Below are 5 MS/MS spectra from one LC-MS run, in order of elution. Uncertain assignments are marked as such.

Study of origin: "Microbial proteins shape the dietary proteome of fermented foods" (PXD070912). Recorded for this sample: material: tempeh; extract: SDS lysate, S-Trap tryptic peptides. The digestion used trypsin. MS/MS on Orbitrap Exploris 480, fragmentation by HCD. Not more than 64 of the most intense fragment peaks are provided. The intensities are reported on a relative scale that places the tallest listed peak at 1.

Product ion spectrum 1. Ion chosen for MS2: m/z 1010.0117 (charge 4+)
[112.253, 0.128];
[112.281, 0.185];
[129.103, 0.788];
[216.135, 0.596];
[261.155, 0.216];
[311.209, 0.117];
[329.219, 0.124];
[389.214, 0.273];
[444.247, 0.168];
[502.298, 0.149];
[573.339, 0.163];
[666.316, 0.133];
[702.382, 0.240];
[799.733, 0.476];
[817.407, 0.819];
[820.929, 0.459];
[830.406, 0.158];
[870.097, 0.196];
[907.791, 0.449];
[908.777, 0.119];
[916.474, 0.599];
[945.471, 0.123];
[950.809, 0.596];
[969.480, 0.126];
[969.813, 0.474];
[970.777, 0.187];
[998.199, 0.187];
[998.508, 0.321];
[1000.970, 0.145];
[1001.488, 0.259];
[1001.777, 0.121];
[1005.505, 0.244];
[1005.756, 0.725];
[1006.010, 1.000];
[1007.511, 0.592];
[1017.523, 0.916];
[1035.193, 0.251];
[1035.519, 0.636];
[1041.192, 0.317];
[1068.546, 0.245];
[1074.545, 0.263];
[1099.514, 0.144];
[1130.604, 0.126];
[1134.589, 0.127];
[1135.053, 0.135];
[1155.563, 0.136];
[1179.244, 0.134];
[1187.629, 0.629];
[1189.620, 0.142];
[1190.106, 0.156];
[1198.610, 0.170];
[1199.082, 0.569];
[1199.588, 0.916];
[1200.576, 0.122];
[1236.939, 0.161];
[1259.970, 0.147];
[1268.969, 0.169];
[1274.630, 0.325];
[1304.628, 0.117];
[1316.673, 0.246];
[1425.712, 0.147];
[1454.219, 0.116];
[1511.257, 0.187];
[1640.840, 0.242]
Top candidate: SKLDSQVYGDHTSQITKEHLEPNLEGLTVDEAIQNK, probability 0.99
Mods: none
Explained intensity: 79%
Bonds covered: 19 of 35
Precursor neutral mass: 4036.018 Da
Order not shown by the fragments: S1-K2, S5-T12, S13-I15, T16-L20, P22-N23, N35-K36
Explained peaks:
[112.253, 0.128] ?;
[112.281, 0.185] ?;
[129.103, 0.788] y1-H2O;
[216.135, 0.596] b2;
[261.155, 0.216] y2;
[311.209, 0.117] b3-H2O;
[329.219, 0.124] b3;
[389.214, 0.273] y3;
[444.247, 0.168] b4;
[502.298, 0.149] y4;
[573.339, 0.163] y5;
[666.316, 0.133] b12^2;
[702.382, 0.240] y6;
[799.733, 0.476] b21^3;
[817.407, 0.819] y7;
[820.929, 0.459] y15^2;
[830.406, 0.158] b15^2;
[870.097, 0.196] b23^3;
[907.791, 0.449] b24^3;
[908.777, 0.119] ?;
[916.474, 0.599] y8;
[945.471, 0.123] ?;
[950.809, 0.596] b25^3;
[969.480, 0.126] ?;
[969.813, 0.474] b26^3;
[970.777, 0.187] ?;
[998.199, 0.187] ?;
[998.508, 0.321] ?;
[1000.970, 0.145] b18-NH3^2;
[1001.488, 0.259] ?;
[1001.777, 0.121] ?;
[1005.505, 0.244] precursor-H2O^4;
[1005.756, 0.725] precursor-NH3^4;
[1006.010, 1.000] precursor-NH3^4 M+1;
[1007.511, 0.592] b27^3;
[1017.523, 0.916] y9;
[1035.193, 0.251] ?;
[1035.519, 0.636] ?;
[1041.192, 0.317] b28^3;
[1068.546, 0.245] ?;
[1074.545, 0.263] ?;
[1099.514, 0.144] ?;
[1130.604, 0.126] y10;
[1134.589, 0.127] b20^2;
[1135.053, 0.135] ?;
[1155.563, 0.136] b31^3;
[1179.244, 0.134] b32^3;
[1187.629, 0.629] y11;
[1189.620, 0.142] y21^2;
[1190.106, 0.156] ?;
[1198.610, 0.170] y32^3;
[1199.082, 0.569] b21^2;
[1199.588, 0.916] b21^2 M+1;
[1200.576, 0.122] ?;
[1236.939, 0.161] y33^3;
[1259.970, 0.147] ?;
[1268.969, 0.169] ?;
[1274.630, 0.325] y34^3;
[1304.628, 0.117] b23^2;
[1316.673, 0.246] y12;
[1425.712, 0.147] b25^2;
[1454.219, 0.116] b26^2;
[1511.257, 0.187] ?;
[1640.840, 0.242] y15

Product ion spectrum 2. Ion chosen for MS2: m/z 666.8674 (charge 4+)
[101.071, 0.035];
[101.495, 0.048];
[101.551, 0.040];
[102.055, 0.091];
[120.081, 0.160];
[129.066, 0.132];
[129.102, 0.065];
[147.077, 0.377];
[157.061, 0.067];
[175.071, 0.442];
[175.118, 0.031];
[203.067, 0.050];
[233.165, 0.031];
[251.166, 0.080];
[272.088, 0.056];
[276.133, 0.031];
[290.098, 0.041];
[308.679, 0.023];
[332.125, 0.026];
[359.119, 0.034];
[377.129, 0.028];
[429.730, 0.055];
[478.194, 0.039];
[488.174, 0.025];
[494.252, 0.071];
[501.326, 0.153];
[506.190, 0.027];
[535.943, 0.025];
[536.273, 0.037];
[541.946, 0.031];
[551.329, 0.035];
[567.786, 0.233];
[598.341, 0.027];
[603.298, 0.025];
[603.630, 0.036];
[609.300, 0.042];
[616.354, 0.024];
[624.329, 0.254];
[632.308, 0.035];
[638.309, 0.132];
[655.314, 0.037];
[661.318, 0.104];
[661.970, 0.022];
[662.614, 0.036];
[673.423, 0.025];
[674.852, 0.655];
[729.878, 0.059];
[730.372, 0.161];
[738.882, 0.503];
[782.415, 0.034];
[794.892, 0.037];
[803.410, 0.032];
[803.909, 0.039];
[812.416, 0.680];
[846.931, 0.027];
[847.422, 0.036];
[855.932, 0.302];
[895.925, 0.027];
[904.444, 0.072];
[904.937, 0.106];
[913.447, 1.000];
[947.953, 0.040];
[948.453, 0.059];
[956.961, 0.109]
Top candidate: ELFRTDGEQVLKFPPPHVIQVSK, probability 0.60; alternatively other, probability 0.40
Precursor neutral mass: 2663.440 Da
Explained peaks:
[101.071, 0.035] immonium Q;
[101.495, 0.048] ?;
[101.551, 0.040] ?;
[102.055, 0.091] a1;
[120.081, 0.160] immonium F;
[129.066, 0.132] ?;
[129.102, 0.065] y1-H2O;
[147.077, 0.377] ?;
[157.061, 0.067] ?;
[175.071, 0.442] ?;
[175.118, 0.031] ?;
[203.067, 0.050] ?;
[233.165, 0.031] ?;
[251.166, 0.080] ?;
[272.088, 0.056] ?;
[276.133, 0.031] ?;
[290.098, 0.041] ?;
[308.679, 0.023] ?;
[332.125, 0.026] ?;
[359.119, 0.034] ?;
[377.129, 0.028] ?;
[429.730, 0.055] ?;
[478.194, 0.039] ?;
[488.174, 0.025] ?;
[494.252, 0.071] ?;
[501.326, 0.153] ?;
[506.190, 0.027] ?;
[535.943, 0.025] ?;
[536.273, 0.037] ?;
[541.946, 0.031] ?;
[551.329, 0.035] y10^2;
[567.786, 0.233] ?;
[598.341, 0.027] ?;
[603.298, 0.025] ?;
[603.630, 0.036] ?;
[609.300, 0.042] ?;
[616.354, 0.024] y11-NH3^2;
[624.329, 0.254] ?;
[632.308, 0.035] ?;
[638.309, 0.132] ?;
[655.314, 0.037] ?;
[661.318, 0.104] ?;
[661.970, 0.022] ?;
[662.614, 0.036] precursor-NH3^4;
[673.423, 0.025] y6;
[674.852, 0.655] ?;
[729.878, 0.059] ?;
[730.372, 0.161] ?;
[738.882, 0.503] ?;
[782.415, 0.034] b13^2;
[794.892, 0.037] ?;
[803.410, 0.032] ?;
[803.909, 0.039] ?;
[812.416, 0.680] ?;
[846.931, 0.027] ?;
[847.422, 0.036] ?;
[855.932, 0.302] ?;
[895.925, 0.027] ?;
[904.444, 0.072] ?;
[904.937, 0.106] ?;
[913.447, 1.000] ?;
[947.953, 0.040] ?;
[948.453, 0.059] b8;
[956.961, 0.109] ?

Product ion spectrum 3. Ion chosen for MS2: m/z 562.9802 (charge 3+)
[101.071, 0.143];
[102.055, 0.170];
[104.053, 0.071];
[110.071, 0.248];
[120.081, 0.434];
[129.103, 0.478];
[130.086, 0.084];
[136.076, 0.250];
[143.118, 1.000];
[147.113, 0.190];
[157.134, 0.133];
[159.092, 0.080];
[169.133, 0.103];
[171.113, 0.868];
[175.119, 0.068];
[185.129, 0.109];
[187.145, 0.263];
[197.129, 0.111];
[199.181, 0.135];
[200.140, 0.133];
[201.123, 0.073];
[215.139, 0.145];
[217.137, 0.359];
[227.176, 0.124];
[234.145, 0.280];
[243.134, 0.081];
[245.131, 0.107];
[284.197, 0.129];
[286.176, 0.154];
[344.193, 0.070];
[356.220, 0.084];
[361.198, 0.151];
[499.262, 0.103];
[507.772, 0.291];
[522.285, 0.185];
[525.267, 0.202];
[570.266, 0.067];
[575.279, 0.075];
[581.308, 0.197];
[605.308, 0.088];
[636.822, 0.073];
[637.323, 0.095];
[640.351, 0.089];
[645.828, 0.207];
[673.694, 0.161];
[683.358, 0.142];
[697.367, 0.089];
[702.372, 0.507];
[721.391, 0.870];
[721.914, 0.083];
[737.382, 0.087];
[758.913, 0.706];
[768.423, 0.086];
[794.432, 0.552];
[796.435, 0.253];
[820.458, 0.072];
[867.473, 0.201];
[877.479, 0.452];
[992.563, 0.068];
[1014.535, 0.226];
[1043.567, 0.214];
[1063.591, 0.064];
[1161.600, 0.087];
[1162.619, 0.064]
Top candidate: VALLEFHGVPVYQSK, probability 0.99
Mods: none
Explained intensity: 78%
Bonds covered: 13 of 14
Precursor neutral mass: 1685.919 Da
Order not shown by the fragments: Y12-Q13
Explained peaks:
[101.071, 0.143] immonium Q;
[102.055, 0.170] immonium E;
[104.053, 0.071] ?;
[110.071, 0.248] immonium H;
[120.081, 0.434] immonium F;
[129.103, 0.478] y1-H2O;
[130.086, 0.084] y1-NH3;
[136.076, 0.250] immonium Y;
[143.118, 1.000] a2;
[147.113, 0.190] y1;
[157.134, 0.133] internal AL-CO;
[159.092, 0.080] ?;
[169.133, 0.103] internal VP-CO;
[171.113, 0.868] b2;
[175.119, 0.068] ?;
[185.129, 0.109] internal AL;
[187.145, 0.263] ?;
[197.129, 0.111] internal VP;
[199.181, 0.135] internal LL-CO;
[200.140, 0.133] ?;
[201.123, 0.073] ?;
[215.139, 0.145] internal LE-CO;
[217.137, 0.359] ?;
[227.176, 0.124] internal LL;
[234.145, 0.280] y2;
[243.134, 0.081] internal LE;
[245.131, 0.107] ?;
[284.197, 0.129] b3;
[286.176, 0.154] ?;
[344.193, 0.070] y3-H2O;
[356.220, 0.084] internal LLE;
[361.198, 0.151] y6^2;
[499.262, 0.103] y9-NH3^2;
[507.772, 0.291] y9^2;
[522.285, 0.185] ?;
[525.267, 0.202] y4;
[570.266, 0.067] ?;
[575.279, 0.075] internal PVYQS;
[581.308, 0.197] y10^2;
[605.308, 0.088] ?;
[636.822, 0.073] y11-H2O^2;
[637.323, 0.095] y11-H2O^2 M+1;
[640.351, 0.089] ?;
[645.828, 0.207] y11^2;
[673.694, 0.161] ?;
[683.358, 0.142] ?;
[697.367, 0.089] ?;
[702.372, 0.507] y12^2;
[721.391, 0.870] y6;
[721.914, 0.083] ?;
[737.382, 0.087] ?;
[758.913, 0.706] y13^2;
[768.423, 0.086] ?;
[794.432, 0.552] y14^2;
[796.435, 0.253] ?;
[820.458, 0.072] y7;
[867.473, 0.201] b8;
[877.479, 0.452] y8;
[992.563, 0.068] ?;
[1014.535, 0.226] y9;
[1043.567, 0.214] ?;
[1063.591, 0.064] b10;
[1161.600, 0.087] y10;
[1162.619, 0.064] ?

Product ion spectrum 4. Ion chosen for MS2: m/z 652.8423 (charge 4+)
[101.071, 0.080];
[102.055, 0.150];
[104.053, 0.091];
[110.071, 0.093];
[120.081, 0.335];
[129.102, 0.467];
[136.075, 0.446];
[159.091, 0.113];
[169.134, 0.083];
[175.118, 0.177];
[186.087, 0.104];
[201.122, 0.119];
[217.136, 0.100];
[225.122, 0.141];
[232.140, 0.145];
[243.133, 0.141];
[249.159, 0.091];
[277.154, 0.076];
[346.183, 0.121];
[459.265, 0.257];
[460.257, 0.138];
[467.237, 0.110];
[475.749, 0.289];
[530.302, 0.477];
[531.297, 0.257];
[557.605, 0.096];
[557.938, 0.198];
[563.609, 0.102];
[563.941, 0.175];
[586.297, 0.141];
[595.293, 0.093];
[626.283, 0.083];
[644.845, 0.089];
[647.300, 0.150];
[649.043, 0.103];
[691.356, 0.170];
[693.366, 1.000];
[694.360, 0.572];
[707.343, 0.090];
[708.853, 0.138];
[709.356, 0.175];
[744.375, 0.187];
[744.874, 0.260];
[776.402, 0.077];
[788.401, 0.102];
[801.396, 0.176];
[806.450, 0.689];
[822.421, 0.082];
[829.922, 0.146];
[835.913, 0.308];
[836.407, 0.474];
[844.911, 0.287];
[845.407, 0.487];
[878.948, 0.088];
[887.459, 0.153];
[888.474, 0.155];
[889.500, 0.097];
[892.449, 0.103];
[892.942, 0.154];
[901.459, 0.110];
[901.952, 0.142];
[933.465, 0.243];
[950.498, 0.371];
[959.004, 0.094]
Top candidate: KNAMFVPHYTLNANSIIYALNGR at M+1, probability 0.90
Mods: none
Explained intensity: 61%
Bonds covered: 13 of 22
Precursor neutral mass: 2607.340 Da (M+1 peak)
Order not shown by the fragments: K1-V6, P7-T10, L11-N12
Explained peaks:
[101.071, 0.080] ?;
[102.055, 0.150] ?;
[104.053, 0.091] immonium M;
[110.071, 0.093] immonium H;
[120.081, 0.335] immonium F;
[129.102, 0.467] ?;
[136.075, 0.446] immonium Y;
[159.091, 0.113] ?;
[169.134, 0.083] ?;
[175.118, 0.177] y1;
[186.087, 0.104] internal NA;
[201.122, 0.119] internal SI;
[217.136, 0.100] ?;
[225.122, 0.141] ?;
[232.140, 0.145] y2;
[243.133, 0.141] ?;
[249.159, 0.091] internal IY-CO;
[277.154, 0.076] internal IY;
[346.183, 0.121] y3;
[459.265, 0.257] y4;
[460.257, 0.138] ?;
[467.237, 0.110] ?;
[475.749, 0.289] ?;
[530.302, 0.477] y5;
[531.297, 0.257] ?;
[557.605, 0.096] ?;
[557.938, 0.198] ?;
[563.609, 0.102] b15^3;
[563.941, 0.175] b15^3 M+1;
[586.297, 0.141] ?;
[595.293, 0.093] b10^2;
[626.283, 0.083] ?;
[644.845, 0.089] ?;
[647.300, 0.150] ?;
[649.043, 0.103] ?;
[691.356, 0.170] b6;
[693.366, 1.000] y6;
[694.360, 0.572] ?;
[707.343, 0.090] ?;
[708.853, 0.138] b12^2;
[709.356, 0.175] b12^2 M+1;
[744.375, 0.187] b13^2;
[744.874, 0.260] b13^2 M+1;
[776.402, 0.077] ?;
[788.401, 0.102] ?;
[801.396, 0.176] b14^2;
[806.450, 0.689] y7;
[822.421, 0.082] ?;
[829.922, 0.146] ?;
[835.913, 0.308] b15-H2O^2;
[836.407, 0.474] b15-NH3^2;
[844.911, 0.287] b15^2;
[845.407, 0.487] b15^2 M+1;
[878.948, 0.088] ?;
[887.459, 0.153] ?;
[888.474, 0.155] ?;
[889.500, 0.097] ?;
[892.449, 0.103] b16-H2O^2;
[892.942, 0.154] b16-NH3^2;
[901.459, 0.110] b16^2;
[901.952, 0.142] y16-NH3^2;
[933.465, 0.243] ?;
[950.498, 0.371] ?;
[959.004, 0.094] y17^2

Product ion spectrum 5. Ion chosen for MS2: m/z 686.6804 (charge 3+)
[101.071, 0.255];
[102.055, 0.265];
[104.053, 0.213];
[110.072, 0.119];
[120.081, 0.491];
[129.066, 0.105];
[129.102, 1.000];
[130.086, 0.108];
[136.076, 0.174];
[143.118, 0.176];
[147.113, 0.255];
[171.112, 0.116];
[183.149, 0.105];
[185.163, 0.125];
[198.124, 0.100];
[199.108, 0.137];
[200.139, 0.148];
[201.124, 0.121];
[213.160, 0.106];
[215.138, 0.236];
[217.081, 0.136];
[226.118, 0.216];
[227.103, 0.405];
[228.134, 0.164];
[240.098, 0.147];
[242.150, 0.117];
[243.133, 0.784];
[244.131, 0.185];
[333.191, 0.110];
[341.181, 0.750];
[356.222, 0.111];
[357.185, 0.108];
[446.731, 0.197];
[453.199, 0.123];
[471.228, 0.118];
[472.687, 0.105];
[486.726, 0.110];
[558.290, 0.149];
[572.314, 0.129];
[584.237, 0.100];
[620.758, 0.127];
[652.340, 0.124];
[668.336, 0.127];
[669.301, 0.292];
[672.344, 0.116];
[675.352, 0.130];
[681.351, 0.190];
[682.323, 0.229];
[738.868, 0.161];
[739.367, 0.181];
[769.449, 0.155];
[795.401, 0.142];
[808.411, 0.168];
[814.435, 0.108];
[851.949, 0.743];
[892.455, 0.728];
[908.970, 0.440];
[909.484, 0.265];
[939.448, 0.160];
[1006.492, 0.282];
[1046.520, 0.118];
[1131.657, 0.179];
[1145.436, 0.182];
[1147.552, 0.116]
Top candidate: LEIPEPEMINPLADYWK, probability 0.99
Mods: none
Explained intensity: 42%
Bonds covered: 11 of 16
Precursor neutral mass: 2057.019 Da
Order not shown by the fragments: L1-E2, P4-E5, P6-E7, A13-Y15
Explained peaks:
[101.071, 0.255] ?;
[102.055, 0.265] immonium E;
[104.053, 0.213] immonium M;
[110.072, 0.119] ?;
[120.081, 0.491] ?;
[129.066, 0.105] ?;
[129.102, 1.000] y1-H2O;
[130.086, 0.108] y1-NH3;
[136.076, 0.174] immonium Y;
[143.118, 0.176] ?;
[147.113, 0.255] y1;
[171.112, 0.116] ?;
[183.149, 0.105] ?;
[185.163, 0.125] ?;
[198.124, 0.100] ?;
[199.108, 0.137] ?;
[200.139, 0.148] ?;
[201.124, 0.121] ?;
[213.160, 0.106] ?;
[215.138, 0.236] a2;
[217.081, 0.136] ?;
[226.118, 0.216] ?;
[227.103, 0.405] ?;
[228.134, 0.164] ?;
[240.098, 0.147] ?;
[242.150, 0.117] ?;
[243.133, 0.784] b2;
[244.131, 0.185] ?;
[333.191, 0.110] y2;
[341.181, 0.750] ?;
[356.222, 0.111] b3;
[357.185, 0.108] ?;
[446.731, 0.197] y7^2;
[453.199, 0.123] internal PEPE;
[471.228, 0.118] internal PEMI;
[472.687, 0.105] ?;
[486.726, 0.110] ?;
[558.290, 0.149] ?;
[572.314, 0.129] ?;
[584.237, 0.100] internal PEPEM;
[620.758, 0.127] ?;
[652.340, 0.124] ?;
[668.336, 0.127] ?;
[669.301, 0.292] ?;
[672.344, 0.116] ?;
[675.352, 0.130] ?;
[681.351, 0.190] ?;
[682.323, 0.229] y5;
[738.868, 0.161] y12^2;
[739.367, 0.181] y12^2 M+1;
[769.449, 0.155] ?;
[795.401, 0.142] y6;
[808.411, 0.168] b7;
[814.435, 0.108] ?;
[851.949, 0.743] ?;
[892.455, 0.728] y7;
[908.970, 0.440] ?;
[909.484, 0.265] ?;
[939.448, 0.160] b8;
[1006.492, 0.282] y8;
[1046.520, 0.118] ?;
[1131.657, 0.179] ?;
[1145.436, 0.182] ?;
[1147.552, 0.116] ?